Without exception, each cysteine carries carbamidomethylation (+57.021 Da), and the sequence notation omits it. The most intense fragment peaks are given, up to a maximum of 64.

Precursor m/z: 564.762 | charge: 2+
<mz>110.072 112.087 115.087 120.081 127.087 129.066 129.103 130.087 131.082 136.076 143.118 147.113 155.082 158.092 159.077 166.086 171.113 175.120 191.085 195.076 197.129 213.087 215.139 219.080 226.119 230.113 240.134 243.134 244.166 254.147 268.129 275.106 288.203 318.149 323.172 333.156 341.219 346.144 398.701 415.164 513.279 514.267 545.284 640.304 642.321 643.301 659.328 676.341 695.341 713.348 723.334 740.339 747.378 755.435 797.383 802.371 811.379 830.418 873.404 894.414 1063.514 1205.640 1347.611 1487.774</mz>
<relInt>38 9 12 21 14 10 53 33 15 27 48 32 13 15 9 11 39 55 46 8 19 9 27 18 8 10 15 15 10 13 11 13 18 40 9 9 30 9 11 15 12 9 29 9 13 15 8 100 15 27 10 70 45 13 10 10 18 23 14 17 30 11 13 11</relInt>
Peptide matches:
* AVM[Oxidation]APTYM[Oxidation]GR (prob. 90%)
Mods: oxidation on M3 and oxidation on M8; Calculated monoisotopic mass: 1127.5104 Da; Precursor neutral mass: 1127.509 Da; Order taken from the database: A1-V2, P5-G9
Peak labels: 112.087 imm R-NH3 | 136.076 imm Y | 143.118 a2 | 158.092 y1-NH3 | 171.113 b2 | 175.120 y1 | 318.149 b3 | 676.341 y6-CH4SO | 740.339 y6 | 747.378 y7-CH4SO | 811.379 y7 | 894.414 y8-CH4SO

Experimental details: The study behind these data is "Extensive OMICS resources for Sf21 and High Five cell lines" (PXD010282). The study covers Spodoptera frugiperda and Trichoplusia ni. Digestion: trypsin. Fragments with a clear isotope pattern were recalculated as singly charged ions.